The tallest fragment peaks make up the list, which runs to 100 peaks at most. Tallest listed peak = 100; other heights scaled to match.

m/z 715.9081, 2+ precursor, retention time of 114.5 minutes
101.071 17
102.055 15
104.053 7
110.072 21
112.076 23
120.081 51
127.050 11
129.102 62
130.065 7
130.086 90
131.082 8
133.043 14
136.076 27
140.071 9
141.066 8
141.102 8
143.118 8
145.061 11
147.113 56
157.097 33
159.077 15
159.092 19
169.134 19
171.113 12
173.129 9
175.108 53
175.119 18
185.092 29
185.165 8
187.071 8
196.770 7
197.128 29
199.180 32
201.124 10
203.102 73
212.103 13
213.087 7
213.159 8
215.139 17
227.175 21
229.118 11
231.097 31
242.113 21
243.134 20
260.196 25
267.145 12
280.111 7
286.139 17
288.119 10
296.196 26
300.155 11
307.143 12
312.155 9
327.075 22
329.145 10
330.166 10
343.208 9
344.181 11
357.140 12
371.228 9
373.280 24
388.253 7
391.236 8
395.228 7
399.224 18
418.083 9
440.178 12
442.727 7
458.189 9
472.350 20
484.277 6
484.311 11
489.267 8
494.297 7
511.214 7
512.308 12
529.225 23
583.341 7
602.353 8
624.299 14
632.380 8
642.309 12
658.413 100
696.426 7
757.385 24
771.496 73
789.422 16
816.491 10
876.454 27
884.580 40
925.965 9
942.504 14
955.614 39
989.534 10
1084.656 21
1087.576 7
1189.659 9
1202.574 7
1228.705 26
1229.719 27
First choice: TTGSEALLGEVLLK
Certainty: 99%
Alternatives: none
Formula: C63H111N15O22; Calculated mass: 1429.8028 Da; Backbone bonds with an ion: 10 of 13; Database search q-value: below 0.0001; Protein: C2H2-type domain-containing protein (si:ch211-198a12.6, A0A8P4G6D4)
Ion assignments:
* 102.06 = immonium E
* 129.10 = y1-H2O
* 130.09 = y1-NH3
* 147.11 = y1
* 175.11 = a2
* 185.09 = b2-H2O
* 203.10 = b2
* 242.11 = b3-H2O
* 260.20 = y2
* 286.14 = int GEV
* 288.12 = int SEA
* 300.16 = int LGE
* 329.15 = b4-H2O
* 373.28 = y3
* 399.22 = int LGEV
* 458.19 = b5-H2O
* 472.35 = y4
* 529.23 = b6-H2O
* 642.31 = b7-H2O
* 658.41 = y6
* 771.50 = y7
* 884.58 = y8
* 955.61 = y9
* 1084.66 = y10
* 1228.71 = y12
* 1229.72 = y12 isotope

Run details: The biological source of the sample is Dicentrarchus labrax. Recorded for this sample: material: liver; time: 85 days of feeding. Digestion was done with trypsin. Which instrument? Q Exactive.